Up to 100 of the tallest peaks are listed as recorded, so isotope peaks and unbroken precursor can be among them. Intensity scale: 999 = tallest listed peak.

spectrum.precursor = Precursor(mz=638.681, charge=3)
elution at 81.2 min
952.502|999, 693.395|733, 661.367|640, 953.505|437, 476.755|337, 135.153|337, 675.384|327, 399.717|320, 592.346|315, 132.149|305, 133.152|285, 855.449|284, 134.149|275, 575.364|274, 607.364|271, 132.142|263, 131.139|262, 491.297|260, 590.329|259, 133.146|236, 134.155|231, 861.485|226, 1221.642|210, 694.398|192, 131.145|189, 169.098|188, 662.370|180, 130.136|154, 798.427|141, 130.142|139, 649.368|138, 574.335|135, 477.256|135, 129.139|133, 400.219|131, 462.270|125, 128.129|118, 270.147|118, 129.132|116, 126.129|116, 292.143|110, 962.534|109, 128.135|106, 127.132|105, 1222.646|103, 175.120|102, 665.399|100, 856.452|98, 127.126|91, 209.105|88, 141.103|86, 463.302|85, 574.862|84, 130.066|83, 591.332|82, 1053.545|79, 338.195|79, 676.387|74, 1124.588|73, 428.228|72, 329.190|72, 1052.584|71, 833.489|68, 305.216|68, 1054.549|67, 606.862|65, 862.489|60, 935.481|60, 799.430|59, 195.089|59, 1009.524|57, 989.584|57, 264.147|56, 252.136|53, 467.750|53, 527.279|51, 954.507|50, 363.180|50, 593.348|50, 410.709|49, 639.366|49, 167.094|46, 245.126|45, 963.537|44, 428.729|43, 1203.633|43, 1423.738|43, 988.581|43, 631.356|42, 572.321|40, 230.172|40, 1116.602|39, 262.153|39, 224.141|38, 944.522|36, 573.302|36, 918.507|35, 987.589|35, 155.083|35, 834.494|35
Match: [TMTpro]-WTTPATPGHAQSLSR, probability 99%
Molecular formula: C78[13C]7H133N23[15N]2O25
Theoretical neutral mass: 1913.0080 Da
Explained intensity: 89%
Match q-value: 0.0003
Measured neutral mass: 1913.021 Da
Order not shown by the fragments: S12-L13
Interpreted peaks:
952.502	y9
693.395	b3
661.367	y6
953.505	y9 M+1
476.755	y9²⁺
135.153	reporter
675.384	b3-H2O
399.717	y7²⁺
592.346	b2
132.149	reporter
133.152	reporter
855.449	y8
134.149	reporter
132.142	reporter
131.139	reporter
491.297	b1
590.329	y5
133.146	reporter
134.155	reporter
861.485	b5
1221.642	y12
694.398	b3 M+1
131.145	reporter
169.098	internal PA
662.370	y6 M+1
130.136	reporter
798.427	y7
130.142	reporter
574.335	b2-H2O
477.256	y9²⁺ M+1
129.139	reporter
400.219	internal AQSL
462.270	y4
128.129	reporter
270.147	internal TPA
129.132	reporter
126.129	reporter
292.143	internal PGH
962.534	b6
128.135	reporter
127.132	reporter
1222.646	y12 M+1
175.120	y1
665.399	a3
856.452	y8 M+1
127.126	reporter
209.105	internal HA
141.103	internal PA-CO
463.302	a1
591.332	y5 M+1
1053.545	y10
676.387	b3-H2O M+1
1124.588	y11
428.228	y8²⁺
833.489	a5
305.216	tag ion
1054.549	y10 M+1
862.489	b5 M+1
935.481	y9-NH3
799.430	y7 M+1
195.089	internal GH
252.136	internal TPA-H2O
467.750	y9-H2O²⁺
527.279	y10²⁺
954.507	y9 M+2
363.180	internal PGHA
593.348	b2 M+1
167.094	internal GH-CO
245.126	y2-NH3
963.537	b6 M+1
428.729	y8²⁺ M+1
1203.633	y12-H2O
1423.738	y14
572.321	y5-H2O
1116.602	b8
262.153	y2
944.522	b6-H2O
573.302	y5-NH3
155.083	internal PG
834.494	a5 M+1

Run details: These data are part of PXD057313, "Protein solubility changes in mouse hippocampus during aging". Sample organism: Mus musculus. Hippocampal tissue fractions run on short gels, in-gel trypsin digestion, TMT18-plex labelling, pooled, basic pH RP fractionation, nano C18 90 min gradient LC-MS/MS on Orbitrap Exploris 480, data-dependent HCD. Conditions of this sample: run type: fraction series; material: hippocampus; fraction: 1. Enzyme: trypsin. Peptides were fragmented with HCD and the spectra were recorded on Orbitrap Exploris 480.